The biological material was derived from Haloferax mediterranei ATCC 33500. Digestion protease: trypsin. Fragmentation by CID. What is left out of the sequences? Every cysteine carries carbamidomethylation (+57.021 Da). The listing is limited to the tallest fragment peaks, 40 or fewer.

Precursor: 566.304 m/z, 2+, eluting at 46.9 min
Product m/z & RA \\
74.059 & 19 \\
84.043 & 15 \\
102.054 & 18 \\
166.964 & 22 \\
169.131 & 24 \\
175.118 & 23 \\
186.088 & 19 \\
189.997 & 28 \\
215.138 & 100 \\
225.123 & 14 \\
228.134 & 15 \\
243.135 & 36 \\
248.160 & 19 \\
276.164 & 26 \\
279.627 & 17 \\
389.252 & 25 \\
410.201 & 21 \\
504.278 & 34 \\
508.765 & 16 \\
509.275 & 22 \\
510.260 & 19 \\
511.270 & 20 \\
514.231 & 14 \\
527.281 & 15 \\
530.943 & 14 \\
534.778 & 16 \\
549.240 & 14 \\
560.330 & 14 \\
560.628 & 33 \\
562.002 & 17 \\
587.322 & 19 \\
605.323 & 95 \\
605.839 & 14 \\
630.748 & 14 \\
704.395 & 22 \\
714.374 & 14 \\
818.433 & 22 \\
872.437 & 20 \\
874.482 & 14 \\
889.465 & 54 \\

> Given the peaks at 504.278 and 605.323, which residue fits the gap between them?
Peak-to-peak difference 101.045; matches threonine (T), residue mass 101.048.

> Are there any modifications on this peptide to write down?
Nope.

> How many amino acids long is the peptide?
Residues: 10.

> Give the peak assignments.
y1: 175.118
y2: 276.164
y3: 389.252
y4: 504.278
y5: 605.323
y6: 704.395
y7: 818.433
y8: 889.465
b2: 243.135
b5: 527.281
y5-H2O: 587.322
y8-NH3: 872.437
b2-H2O: 225.123
b4-H2O: 410.201
b5-H2O: 509.275
b5-NH3: 510.260
a1: 102.054
a2: 215.138
internal-AN: 186.088
imm T: 74.059

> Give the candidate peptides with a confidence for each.
ELANVTDITR
Estimated confidence: 0.99

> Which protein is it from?
S-adenosylmethionine synthase (mat, I3R5D5), residues 383 to 392.

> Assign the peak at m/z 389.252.
m/z 389.252 corresponds to y3, i.e. the last 3 residues (ITR), charge 1+.